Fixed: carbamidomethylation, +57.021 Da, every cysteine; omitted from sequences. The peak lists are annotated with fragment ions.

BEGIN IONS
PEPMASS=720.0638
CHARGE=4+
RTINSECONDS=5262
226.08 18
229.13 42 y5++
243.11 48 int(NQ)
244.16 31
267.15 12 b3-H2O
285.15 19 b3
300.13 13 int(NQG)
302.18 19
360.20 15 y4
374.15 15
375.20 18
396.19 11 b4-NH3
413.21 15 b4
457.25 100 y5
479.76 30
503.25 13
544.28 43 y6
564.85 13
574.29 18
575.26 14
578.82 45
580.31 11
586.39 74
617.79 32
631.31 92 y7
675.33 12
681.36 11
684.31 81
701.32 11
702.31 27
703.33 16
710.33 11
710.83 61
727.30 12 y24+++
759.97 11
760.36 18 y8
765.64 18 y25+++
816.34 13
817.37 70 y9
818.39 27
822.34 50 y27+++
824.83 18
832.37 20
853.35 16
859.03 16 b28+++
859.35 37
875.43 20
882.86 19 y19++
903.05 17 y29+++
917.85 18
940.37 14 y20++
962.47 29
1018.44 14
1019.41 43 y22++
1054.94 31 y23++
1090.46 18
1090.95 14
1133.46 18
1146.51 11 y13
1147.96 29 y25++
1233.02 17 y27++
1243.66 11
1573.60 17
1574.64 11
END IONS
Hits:
* GLNQGIDAASADGHDHGDGSGQGESSPGGAR (prob. 0.99)
Modifications: none
Elemental formula: C112H173N41O49
Precursor error: -1.6 ppm
Explained intensity: 46%
Bond coverage: 17 of 30
Observed mass: 2876.226 Da
Order not fixed by the main ion series: G1-L2, G5-I6, S10-A11, G13-D18, G19-Q22, G29-R31

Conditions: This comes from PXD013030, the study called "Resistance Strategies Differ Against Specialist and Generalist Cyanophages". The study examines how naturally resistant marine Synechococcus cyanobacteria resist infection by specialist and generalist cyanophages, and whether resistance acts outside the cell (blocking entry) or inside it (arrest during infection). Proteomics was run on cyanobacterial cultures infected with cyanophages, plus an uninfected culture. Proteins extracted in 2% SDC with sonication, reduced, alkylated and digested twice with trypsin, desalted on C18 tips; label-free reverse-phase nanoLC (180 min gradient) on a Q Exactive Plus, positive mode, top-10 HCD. The sample: organism: Synechococcus; treatment: cyanophage infection. Proteins were proteolysed with trypsin. Fragmentation mode: HCD.